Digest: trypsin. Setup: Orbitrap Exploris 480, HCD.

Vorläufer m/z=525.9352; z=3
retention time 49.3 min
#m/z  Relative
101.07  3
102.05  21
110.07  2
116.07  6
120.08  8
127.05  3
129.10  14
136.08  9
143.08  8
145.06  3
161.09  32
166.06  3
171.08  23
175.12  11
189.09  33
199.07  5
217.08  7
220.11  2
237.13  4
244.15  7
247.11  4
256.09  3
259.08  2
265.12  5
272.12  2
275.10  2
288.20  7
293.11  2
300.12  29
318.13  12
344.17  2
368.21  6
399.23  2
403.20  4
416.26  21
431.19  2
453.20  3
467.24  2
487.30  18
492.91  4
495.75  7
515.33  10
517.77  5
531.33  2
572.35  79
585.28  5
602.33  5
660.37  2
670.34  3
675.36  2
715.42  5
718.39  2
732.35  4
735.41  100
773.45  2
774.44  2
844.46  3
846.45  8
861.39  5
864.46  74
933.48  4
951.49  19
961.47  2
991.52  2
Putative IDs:
1. VHGYQFEIDPSKR: 90%
Mods: none | Formula: C71H106N20O21 | Error: -0.2 ppm | Measured neutral mass: 1574.784 Da | Order not fixed by the main ion series: G3-Q5, P10-K12
Annotated peaks: Q immonium 101.07, E immonium 102.05, H immonium 110.07, F immonium 120.08, Y immonium 136.08, y1 175.12, b4-H2O++ 220.11, b2 237.13, y4++ 244.15, y4 487.30, y12+++ 492.91, b5 585.28, y5 602.33, y11++ 670.34, y6 715.42, b6 732.35, y7 844.46, b7 861.39, y8 991.52
Looks chimeric with: TSEYGVQLR, 2+, precursor 526.77. Ions: b2 189.09, y2 288.20, b3 318.13, y3 416.26, y4 515.33, y5 572.35, y6 735.41, y7 864.46, y8 951.49